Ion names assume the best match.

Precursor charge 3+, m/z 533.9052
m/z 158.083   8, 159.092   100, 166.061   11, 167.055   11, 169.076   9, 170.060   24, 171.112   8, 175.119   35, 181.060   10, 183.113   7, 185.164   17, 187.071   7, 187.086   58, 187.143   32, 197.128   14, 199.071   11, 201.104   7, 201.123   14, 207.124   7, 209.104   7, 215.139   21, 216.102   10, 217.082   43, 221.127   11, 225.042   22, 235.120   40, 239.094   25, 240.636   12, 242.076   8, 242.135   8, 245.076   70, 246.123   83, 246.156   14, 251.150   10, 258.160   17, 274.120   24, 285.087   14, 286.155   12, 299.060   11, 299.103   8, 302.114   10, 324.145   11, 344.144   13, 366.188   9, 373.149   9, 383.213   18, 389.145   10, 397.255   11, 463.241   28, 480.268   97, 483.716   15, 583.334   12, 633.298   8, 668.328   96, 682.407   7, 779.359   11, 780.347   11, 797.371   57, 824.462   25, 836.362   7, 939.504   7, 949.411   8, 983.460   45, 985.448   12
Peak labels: y1 at 175.119, y2 at 246.156, y3 at 383.213, y4 at 480.268, y4 2+ at 240.636, y6 at 668.328, y7 at 797.371, y8 at 983.460, b2 at 274.120, b3 at 389.145, y3-NH3 at 366.188, y4-NH3 at 463.241, y7-H2O at 779.359, y7-NH3 at 780.347, y8-NH3 2+ at 483.716, a2 at 246.123, int. EG at 187.071, int. PH-CO at 207.124, int. HA at 209.104, int. DE-CO at 217.082, int. PH at 235.120, int. DE at 245.076, int. VW-CO at 258.160, int. VW at 286.155, int. WD at 302.114, int. DEV at 344.144, int. WEG at 373.149, immonium W at 159.092
Candidate sequences:
* SWDEVWEGMPHAR, firm, 99%
Elemental formula: C71H98N20O21S; Monoisotopic mass: 1598.6936 Da; Error: +0.1 ppm; Share of listed intensity explained: 64%; Bonds covered: 9 of 12; Peptide ends: one end was not made by the enzyme

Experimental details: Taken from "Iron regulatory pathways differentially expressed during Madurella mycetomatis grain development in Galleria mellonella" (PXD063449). Taxon: Madurella mycetomatis. For digestion, trypsin was used. Spectra were recorded on Q Exactive using HCD fragmentation.